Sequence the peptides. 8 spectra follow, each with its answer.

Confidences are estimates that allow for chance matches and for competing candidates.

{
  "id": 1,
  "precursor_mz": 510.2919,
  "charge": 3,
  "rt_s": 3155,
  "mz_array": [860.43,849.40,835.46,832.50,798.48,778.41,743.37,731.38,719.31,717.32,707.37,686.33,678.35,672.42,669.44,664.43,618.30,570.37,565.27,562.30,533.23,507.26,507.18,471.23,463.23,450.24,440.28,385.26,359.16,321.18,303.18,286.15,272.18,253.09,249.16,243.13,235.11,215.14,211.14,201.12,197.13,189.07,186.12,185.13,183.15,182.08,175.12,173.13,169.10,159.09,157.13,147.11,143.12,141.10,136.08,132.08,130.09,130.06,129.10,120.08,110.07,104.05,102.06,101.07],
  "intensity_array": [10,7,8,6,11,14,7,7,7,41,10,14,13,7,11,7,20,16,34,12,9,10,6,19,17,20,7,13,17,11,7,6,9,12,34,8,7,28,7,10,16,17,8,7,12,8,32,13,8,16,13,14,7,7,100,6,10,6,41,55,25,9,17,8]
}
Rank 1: RANEFIEVGKPLR [secure]
Bonds covered: 7 of 12
Taxon: Drosophila melanogaster
Ions assigned:
* 120.08 = F immonium
* 175.12 = y1
* 618.30 = b5
* 471.23 = b4
* 102.06 = E immonium
* 570.37 = y5
* 385.26 = y3
* 798.48 = y7
* 669.44 = y6
* 860.43 = b7
* 731.38 = b6

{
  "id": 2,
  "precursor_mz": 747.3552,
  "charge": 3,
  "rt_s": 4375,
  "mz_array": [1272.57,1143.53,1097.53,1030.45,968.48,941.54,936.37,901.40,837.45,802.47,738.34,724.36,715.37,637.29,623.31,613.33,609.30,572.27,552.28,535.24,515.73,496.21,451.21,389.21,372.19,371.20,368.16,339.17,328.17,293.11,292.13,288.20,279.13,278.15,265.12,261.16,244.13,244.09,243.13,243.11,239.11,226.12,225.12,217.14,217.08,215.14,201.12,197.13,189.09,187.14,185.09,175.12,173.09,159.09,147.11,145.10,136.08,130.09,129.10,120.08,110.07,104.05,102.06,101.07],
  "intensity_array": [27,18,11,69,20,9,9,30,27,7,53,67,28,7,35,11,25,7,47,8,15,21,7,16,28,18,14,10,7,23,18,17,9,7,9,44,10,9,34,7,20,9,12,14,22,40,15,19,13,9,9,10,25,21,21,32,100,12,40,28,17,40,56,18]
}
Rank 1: THEQLEYELEMLTAYQNK [secure]
Bonds covered: 16 of 17
Taxon: Drosophila melanogaster
Ions assigned:
* 136.08 = Y immonium
* 1030.45 = b8
* 724.36 = y6
* 102.06 = E immonium
* 738.34 = b6
* 552.28 = y4
* 261.16 = y2
* 104.05 = M immonium
* 129.10 = y1-H2O
* 215.14 = int. LT
* 623.31 = y5
* 243.13 = int. LE
* 145.10 = int. TA-CO
* 901.40 = b7
* 372.19 = y3-NH3
* 1272.57 = b10
* 837.45 = y7
* 173.09 = int. TA
* 609.30 = b5
* 293.11 = int. EY
* 496.21 = b4
* 147.11 = y1
* 968.48 = y8
* 239.11 = b2
* 197.13 = int. LT-H2O
* 371.20 = y3-H2O
* 1143.53 = b9
* 292.13 = int. YQ
* 101.07 = Q immonium
* 110.07 = H immonium
* 389.21 = y3
* 515.73 = b8++
* 368.16 = b3
* 225.12 = int. LE-H2O
* 130.09 = y1-NH3
* 1097.53 = y9
* 244.13 = y2-NH3
* 265.12 = int. EY-CO
* 187.14 = int. LT-CO
* 535.24 = y4-NH3
* 451.21 = b7++
* 243.11 = int. QN
* 572.27 = b9++

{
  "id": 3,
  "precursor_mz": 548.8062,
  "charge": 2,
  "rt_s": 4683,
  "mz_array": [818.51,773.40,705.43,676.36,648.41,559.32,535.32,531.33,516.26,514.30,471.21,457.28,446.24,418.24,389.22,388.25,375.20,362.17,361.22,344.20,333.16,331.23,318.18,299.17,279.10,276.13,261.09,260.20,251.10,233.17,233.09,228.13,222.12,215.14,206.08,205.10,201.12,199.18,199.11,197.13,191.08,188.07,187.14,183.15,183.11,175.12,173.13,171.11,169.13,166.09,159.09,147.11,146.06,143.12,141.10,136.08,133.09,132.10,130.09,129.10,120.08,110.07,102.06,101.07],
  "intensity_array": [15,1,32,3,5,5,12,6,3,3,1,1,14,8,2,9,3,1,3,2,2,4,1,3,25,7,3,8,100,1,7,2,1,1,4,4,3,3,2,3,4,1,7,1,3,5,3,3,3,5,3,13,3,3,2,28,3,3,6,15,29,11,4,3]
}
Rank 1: DYLGLFGAIK [secure]
Bonds covered: 8 of 9
Taxon: Drosophila melanogaster
Ions assigned:
* 251.10 = a2
* 705.43 = y7
* 120.08 = F immonium
* 136.08 = Y immonium
* 279.10 = b2
* 818.51 = y8
* 129.10 = y1-H2O
* 147.11 = y1
* 535.32 = y5
* 388.25 = y4
* 260.20 = y2
* 276.13 = int. FGA
* 130.09 = y1-NH3
* 648.41 = y6
* 205.10 = int. FG
* 331.23 = y3
* 171.11 = int. LG
* 261.09 = b2-H2O
* 375.20 = int. GLFG
* 143.12 = int. LG-CO
* 389.22 = int. LFGA
* 318.18 = int. GLF

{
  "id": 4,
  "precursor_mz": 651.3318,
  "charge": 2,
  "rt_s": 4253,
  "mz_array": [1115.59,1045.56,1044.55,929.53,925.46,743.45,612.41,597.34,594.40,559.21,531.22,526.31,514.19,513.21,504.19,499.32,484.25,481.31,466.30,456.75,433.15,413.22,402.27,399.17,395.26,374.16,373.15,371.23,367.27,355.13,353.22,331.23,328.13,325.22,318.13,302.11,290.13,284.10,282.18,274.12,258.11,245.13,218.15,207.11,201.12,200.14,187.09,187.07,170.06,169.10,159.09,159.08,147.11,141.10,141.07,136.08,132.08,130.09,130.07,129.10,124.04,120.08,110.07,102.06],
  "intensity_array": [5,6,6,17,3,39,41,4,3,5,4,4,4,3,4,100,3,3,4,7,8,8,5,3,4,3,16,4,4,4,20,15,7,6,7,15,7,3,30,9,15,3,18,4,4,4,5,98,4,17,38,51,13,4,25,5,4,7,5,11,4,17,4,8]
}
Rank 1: GEADWMLPALAK [secure]
Bonds covered: 10 of 11
Taxon: Drosophila melanogaster
Ions assigned:
* 499.32 = y5
* 187.07 = b2
* 159.08 = a2
* 612.41 = y6
* 743.45 = y7
* 159.09 = W immonium
* 282.18 = int. LPA
* 353.22 = int. PALA
* 218.15 = y2
* 169.10 = int. PA
* 929.53 = y8
* 302.11 = int. DW
* 331.23 = y3
* 258.11 = b3
* 147.11 = y1
* 129.10 = y1-H2O
* 274.12 = int. DW-CO
* 102.06 = E immonium
* 413.22 = int. MLPA
* 433.15 = int. DWM
* 130.09 = y1-NH3
* 318.13 = int. WM
* 456.75 = y8-NH3++
* 290.13 = int. WM-CO
* 1044.55 = y9
* 1045.56 = y9 M+1
* 559.21 = b5
* 402.27 = y4
* 1115.59 = y10
* 201.12 = y2-NH3
* 531.22 = a5
* 395.26 = int. LPAL
* 504.19 = int. ADWM
* 141.10 = int. PA-CO
* 200.14 = y2-H2O
* 245.13 = int. ML

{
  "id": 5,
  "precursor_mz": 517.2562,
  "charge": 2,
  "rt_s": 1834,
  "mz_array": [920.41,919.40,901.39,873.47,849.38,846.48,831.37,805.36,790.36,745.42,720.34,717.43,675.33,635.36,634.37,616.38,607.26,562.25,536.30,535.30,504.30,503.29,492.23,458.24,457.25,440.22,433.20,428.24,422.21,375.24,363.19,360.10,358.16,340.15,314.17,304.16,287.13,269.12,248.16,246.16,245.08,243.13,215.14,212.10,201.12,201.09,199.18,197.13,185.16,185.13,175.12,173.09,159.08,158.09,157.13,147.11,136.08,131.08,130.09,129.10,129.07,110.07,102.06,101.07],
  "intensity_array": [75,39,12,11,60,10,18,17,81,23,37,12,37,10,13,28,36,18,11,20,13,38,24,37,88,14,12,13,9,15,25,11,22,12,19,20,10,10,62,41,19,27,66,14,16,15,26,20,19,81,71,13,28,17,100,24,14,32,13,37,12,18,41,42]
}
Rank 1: LAELDEDTK [secure]
Bonds covered: 8 of 8
Taxon: Drosophila melanogaster
Ions assigned:
* 157.13 = a2
* 185.13 = b2
* 920.41 = y8
* 248.16 = y2
* 849.38 = y7
* 102.06 = E immonium
* 129.10 = y1-H2O
* 720.34 = y6
* 607.26 = y5
* 363.19 = y3
* 147.11 = y1
* 492.23 = y4
* 358.16 = int. ELD
* 314.17 = b3
* 831.37 = y7-H2O
* 130.09 = y1-NH3
* 340.15 = int. ELD-H2O
* 360.10 = int. DED

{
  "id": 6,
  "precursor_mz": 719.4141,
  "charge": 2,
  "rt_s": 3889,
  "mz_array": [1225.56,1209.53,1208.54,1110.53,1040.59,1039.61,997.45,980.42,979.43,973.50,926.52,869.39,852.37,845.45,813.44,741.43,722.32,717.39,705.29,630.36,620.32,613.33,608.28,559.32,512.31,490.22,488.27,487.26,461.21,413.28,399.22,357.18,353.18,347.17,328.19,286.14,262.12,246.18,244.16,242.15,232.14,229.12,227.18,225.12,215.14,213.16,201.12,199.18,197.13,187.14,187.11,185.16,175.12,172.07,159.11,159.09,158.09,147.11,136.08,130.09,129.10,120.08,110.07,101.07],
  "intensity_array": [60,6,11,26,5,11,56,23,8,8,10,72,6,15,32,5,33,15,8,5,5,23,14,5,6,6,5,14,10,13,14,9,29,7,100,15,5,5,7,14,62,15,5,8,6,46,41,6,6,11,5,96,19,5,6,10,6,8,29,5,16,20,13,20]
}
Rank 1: GDLIIIPAGIYHR [probable]
Bonds covered: 5 of 12
Ions assigned:
* 813.44 = y7
* 136.08 = Y immonium
* 175.12 = y1
* 286.14 = b3
* 399.22 = b4
* 110.07 = H immonium
* 1039.61 = y9
* 926.52 = y8
* 158.09 = y1-NH3
* 512.31 = b5

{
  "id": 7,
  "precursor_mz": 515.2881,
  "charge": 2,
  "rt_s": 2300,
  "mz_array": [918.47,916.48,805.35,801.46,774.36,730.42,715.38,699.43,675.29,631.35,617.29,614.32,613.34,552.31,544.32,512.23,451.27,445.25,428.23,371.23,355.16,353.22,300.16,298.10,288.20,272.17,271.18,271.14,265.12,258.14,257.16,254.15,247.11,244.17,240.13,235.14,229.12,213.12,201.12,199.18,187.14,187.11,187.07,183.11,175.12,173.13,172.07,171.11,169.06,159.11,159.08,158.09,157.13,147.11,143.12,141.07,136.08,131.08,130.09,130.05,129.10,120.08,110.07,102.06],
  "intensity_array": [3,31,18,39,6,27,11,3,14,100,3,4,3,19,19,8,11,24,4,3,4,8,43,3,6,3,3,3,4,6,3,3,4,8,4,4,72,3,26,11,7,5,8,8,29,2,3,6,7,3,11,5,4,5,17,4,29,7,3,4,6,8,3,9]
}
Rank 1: IDAVSVGNVR [secure]
Bonds covered: 7 of 9
Taxon: Drosophila melanogaster
Ions assigned:
* 631.35 = y6
* 229.12 = b2
* 300.16 = b3
* 801.46 = y8
* 916.48 = y9
* 175.12 = y1
* 730.42 = y7
* 201.12 = a2
* 445.25 = y4
* 544.32 = y5
* 143.12 = int. AV-CO
* 159.08 = int. DA-CO
* 187.07 = int. DA
* 258.14 = int. AVS
* 171.11 = int. AV
* 158.09 = y1-NH3
* 187.11 = int. VS
* 240.13 = int. AVS-H2O
* 614.32 = y6-NH3
* 428.23 = y4-NH3
* 257.16 = y2-NH3
* 613.34 = y6-H2O
* 159.11 = int. VS-CO
* 271.14 = int. VGN
* 172.07 = int. GN

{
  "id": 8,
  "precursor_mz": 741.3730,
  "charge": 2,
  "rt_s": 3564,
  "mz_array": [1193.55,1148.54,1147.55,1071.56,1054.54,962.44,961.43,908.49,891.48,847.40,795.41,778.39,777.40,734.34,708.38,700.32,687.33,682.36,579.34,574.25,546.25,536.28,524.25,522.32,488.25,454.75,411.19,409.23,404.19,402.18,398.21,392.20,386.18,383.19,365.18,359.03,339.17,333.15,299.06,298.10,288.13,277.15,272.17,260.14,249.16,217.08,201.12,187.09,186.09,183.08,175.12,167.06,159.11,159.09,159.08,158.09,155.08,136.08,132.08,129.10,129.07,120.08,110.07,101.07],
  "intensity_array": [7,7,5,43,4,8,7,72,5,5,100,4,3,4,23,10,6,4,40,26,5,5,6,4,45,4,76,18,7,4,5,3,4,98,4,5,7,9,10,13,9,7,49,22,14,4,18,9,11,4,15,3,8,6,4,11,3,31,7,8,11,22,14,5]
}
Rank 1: [Gln->pyro-Glu]-QADIYLSEGLHPR [secure]
Bonds covered: 11 of 12
Taxon: Drosophila melanogaster
Ions assigned:
* 795.41 = y7
* 383.19 = a4
* 411.19 = b4
* 908.49 = y8
* 272.17 = y2
* 1071.56 = y9
* 579.34 = y5
* 136.08 = Y immonium
* 574.25 = b5
* 708.38 = y6
* 201.12 = int. LS
* 409.23 = y3
* 175.12 = y1
* 110.07 = H immonium
* 249.16 = int. IY-CO
* 298.10 = b3
* 158.09 = y1-NH3
* 1193.55 = b11-NH3
* 277.15 = int. IY
* 687.33 = b6
* 101.07 = Q immonium
* 536.28 = y9++
* 891.48 = y8-NH3
* 546.25 = a5
* 398.21 = y7++
* 183.08 = b2
* 454.75 = y8++
* 522.32 = y4
* 778.39 = y7-NH3
* 217.08 = int. SE
* 1054.54 = y9-NH3
* 777.40 = y7-H2O
* 392.20 = y3-NH3
* 155.08 = a2

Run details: Sample organism: Drosophila melanogaster. The peptides result from digestion with trypsin. Fragmentation was carried out by HCD, with Q Exactive as the instrument.